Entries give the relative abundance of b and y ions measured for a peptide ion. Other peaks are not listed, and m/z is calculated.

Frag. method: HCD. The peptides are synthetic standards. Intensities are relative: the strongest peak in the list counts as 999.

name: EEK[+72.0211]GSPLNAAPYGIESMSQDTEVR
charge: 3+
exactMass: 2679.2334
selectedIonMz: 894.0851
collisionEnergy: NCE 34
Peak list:
(834.395, 999) (y7)
(1181.510, 951) (y10)
(1052.468, 919) (y9)
(1611.732, 715) (y14)
(1351.616, 581) (y12)
(504.278, 462) (y4)
(274.187, 416) (y2)
(965.436, 409) (y8)
(403.230, 368) (y3)
(175.119, 367) (y1)
(1069.516, 254) (b10)
(619.305, 242) (y5)
(813.399, 229) (b7)
(806.370, 227) (y14^2+)
(747.363, 210) (y6)
(1514.679, 200) (y13)
(603.262, 190) (b5)
(459.209, 157) (b3)
(1294.594, 151) (y11)
(927.442, 144) (b8)
(998.479, 130) (b9)
(464.225, 116) (b8^2+)
(350.661, 113) (b6^2+)
(499.743, 101) (b9^2+)
(700.315, 95) (b6)
(1386.654, 69) (b13)
END

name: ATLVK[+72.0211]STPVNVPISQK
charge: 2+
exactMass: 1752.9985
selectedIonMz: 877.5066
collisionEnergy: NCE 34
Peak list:
(572.340, 999) (y5)
(981.573, 487) (y9)
(1169.652, 243) (y11)
(362.203, 185) (y3)
(286.176, 182) (b3)
(1369.769, 115) (y12)
(785.452, 115) (y7)
(385.245, 113) (b4)
(1082.620, 98) (y10)
(671.409, 89) (y6)
(1083.604, 86) (b10)
(173.092, 54) (b2)
(585.361, 45) (b5)
(147.113, 41) (y1)
(275.171, 31) (y2)
(1468.837, 22) (y13)
(1182.673, 16) (b11)
END

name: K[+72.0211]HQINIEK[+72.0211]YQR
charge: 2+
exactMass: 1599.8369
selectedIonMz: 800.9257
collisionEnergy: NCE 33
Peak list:
(175.119, 999) (y1)
(338.182, 834) (b2)
(1263.669, 516) (y9)
(1135.611, 358) (y8)
(466.241, 328) (y3)
(1022.527, 298) (y7)
(700.868, 160) (y10^2+)
(795.400, 112) (y5)
(666.357, 92) (y4)
(908.484, 66) (y6)
(579.325, 48) (b4)
(303.178, 39) (y2)
(806.452, 27) (b6)
(693.368, 23) (b5)
END

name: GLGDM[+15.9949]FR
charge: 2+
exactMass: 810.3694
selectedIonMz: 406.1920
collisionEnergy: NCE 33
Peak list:
(175.119, 999) (y1)
(322.187, 299) (y2)
(228.134, 48) (b3)
(171.113, 19) (b2)
END

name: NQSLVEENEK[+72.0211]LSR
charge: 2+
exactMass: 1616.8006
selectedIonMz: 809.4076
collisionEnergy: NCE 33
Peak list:
(1175.590, 999) (y9)
(1076.522, 873) (y8)
(1375.706, 774) (y11)
(243.109, 619) (b2)
(947.479, 356) (y7)
(1288.674, 351) (y10)
(175.119, 281) (y1)
(818.437, 223) (y6)
(330.141, 200) (b3)
(262.151, 152) (y2)
(575.351, 135) (y4)
(704.394, 66) (y5)
(375.235, 66) (y3)
END

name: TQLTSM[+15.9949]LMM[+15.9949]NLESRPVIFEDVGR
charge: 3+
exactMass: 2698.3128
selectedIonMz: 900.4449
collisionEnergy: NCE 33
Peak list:
(230.114, 999) (b2)
(331.209, 375) (y3)
(175.119, 347) (y1)
(954.969, 200) (y16^2+)
(1031.552, 189) (y9)
(637.846, 176) (y11^2+)
(1128.545, 174) (y19^2+)
(343.198, 173) (b3)
(1179.068, 163) (y20^2+)
(889.449, 147) (y15^2+)
(1011.511, 145) (y17^2+)
(1235.611, 107) (y21^2+)
(1085.029, 86) (y18^2+)
(702.367, 63) (y12^2+)
(446.236, 55) (y4)
(758.910, 52) (y13^2+)
(444.245, 31) (b4)
END

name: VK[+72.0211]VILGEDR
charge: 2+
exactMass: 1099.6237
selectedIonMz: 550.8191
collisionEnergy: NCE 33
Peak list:
(801.446, 999) (y7)
(702.378, 586) (y6)
(300.192, 559) (b2)
(589.294, 298) (y5)
(476.210, 242) (y4)
(399.260, 193) (b3)
(175.119, 166) (y1)
(1001.563, 104) (y8)
(290.146, 101) (y2)
(512.344, 26) (b4)
(501.285, 24) (y8^2+)
(419.188, 14) (y3)
END

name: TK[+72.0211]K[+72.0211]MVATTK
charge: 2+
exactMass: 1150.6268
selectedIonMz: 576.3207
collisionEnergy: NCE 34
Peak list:
(147.113, 999) (y1)
(248.160, 599) (y2)
(850.470, 492) (y7)
(650.354, 341) (y6)
(302.171, 229) (b2)
(420.245, 173) (y4)
(349.208, 135) (y3)
(525.797, 131) (y8^2+)
(502.287, 128) (b3)
(519.314, 97) (y5)
END

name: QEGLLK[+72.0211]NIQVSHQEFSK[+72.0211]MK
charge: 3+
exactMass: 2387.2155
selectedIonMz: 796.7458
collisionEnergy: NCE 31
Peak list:
(147.113, 999) (y1)
(824.412, 820) (y13^2+)
(1066.064, 747) (y17^2+)
(924.470, 723) (y14^2+)
(1193.562, 589) (y9)
(981.012, 584) (y15^2+)
(969.471, 525) (y7)
(258.108, 506) (b2)
(646.819, 453) (y10^2+)
(841.412, 386) (y6)
(712.370, 376) (y5)
(541.298, 358) (b5)
(553.769, 323) (y8^2+)
(428.214, 318) (b4)
(597.285, 278) (y9^2+)
(1130.586, 266) (y18^2+)
(1420.689, 245) (y11)
(1106.530, 244) (y8)
(478.269, 234) (y3)
(278.153, 217) (y2)
(565.301, 192) (y4)
(484.774, 155) (b8^2+)
(1292.630, 152) (y10)
(767.390, 136) (y12^2+)
(855.457, 134) (b7)
(710.848, 120) (y11^2+)
(485.239, 110) (y7^2+)
(1096.600, 104) (b9)
(968.541, 68) (b8)
(1282.700, 57) (b11)
(1533.773, 46) (y12)
(741.414, 36) (b6)
(1195.668, 22) (b10)
END

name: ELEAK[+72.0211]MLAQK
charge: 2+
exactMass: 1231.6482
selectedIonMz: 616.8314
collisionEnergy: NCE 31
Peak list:
(590.333, 999) (y5)
(861.486, 711) (y7)
(147.113, 708) (y1)
(346.208, 638) (y3)
(790.449, 589) (y6)
(990.529, 499) (y8)
(459.293, 449) (y4)
(243.134, 444) (b2)
(275.171, 324) (y2)
(444.231, 139) (b7^2+)
(395.728, 114) (y6^2+)
(774.370, 34) (b6)
(1103.613, 29) (y9)
(495.768, 28) (y8^2+)
(552.310, 27) (y9^2+)
(1086.550, 24) (b9)
(958.491, 17) (b8)
END

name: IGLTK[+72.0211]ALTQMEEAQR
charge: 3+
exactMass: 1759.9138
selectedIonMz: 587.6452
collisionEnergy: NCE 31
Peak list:
(632.300, 999) (y5)
(763.340, 778) (y6)
(503.257, 559) (y4)
(656.398, 440) (b6)
(175.119, 374) (y1)
(374.215, 343) (y3)
(769.482, 288) (b7)
(585.361, 249) (b5)
(891.399, 242) (y7)
(171.113, 219) (b2)
(385.245, 122) (b4)
(992.447, 119) (y8)
(303.178, 114) (y2)
(446.203, 87) (y7^2+)
(293.184, 71) (b5^2+)
(382.174, 60) (y6^2+)
(328.703, 56) (b6^2+)
(284.197, 54) (b3)
(435.768, 45) (b8^2+)
(870.529, 42) (b8)
(565.318, 26) (b10^2+)
(998.588, 20) (b9)
(553.269, 19) (y9^2+)
(824.422, 15) (y14^2+)
(1105.531, 12) (y9)
(316.654, 10) (y5^2+)
(1387.714, 9) (b12)
END

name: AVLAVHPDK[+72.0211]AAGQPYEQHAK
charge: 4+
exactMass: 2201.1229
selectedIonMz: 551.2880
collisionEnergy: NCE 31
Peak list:
(872.426, 999) (y7)
(171.113, 671) (b2)
(436.717, 580) (y7^2+)
(775.373, 188) (y6)
(612.310, 165) (y5)
(147.113, 145) (y1)
(355.209, 140) (y3)
(806.392, 130) (y14^2+)
(1057.506, 98) (y9)
(218.150, 71) (y2)
(483.267, 61) (y4)
(284.197, 58) (b3)
(640.318, 47) (y17^3+)
(529.257, 34) (y9^2+)
(583.617, 31) (y15^3+)
(502.282, 26) (b9^2+)
(678.013, 26) (y18^3+)
(700.352, 25) (y12^2+)
(1128.543, 24) (y10)
(358.870, 20) (b10^3+)
(573.319, 19) (b11^2+)
(454.302, 13) (b5)
(564.775, 13) (y10^2+)
(959.974, 12) (y17^2+)
(500.746, 12) (y8^2+)
(874.921, 11) (y15^2+)
(662.334, 9) (b18^3+)
(803.441, 9) (b8)
(1199.580, 9) (y11)
(388.190, 6) (y6^2+)
(1003.557, 5) (b9)
(1016.516, 5) (y18^2+)
(860.439, 5) (b16^2+)
(1074.594, 2) (b10)
(1399.696, 2) (y12)
END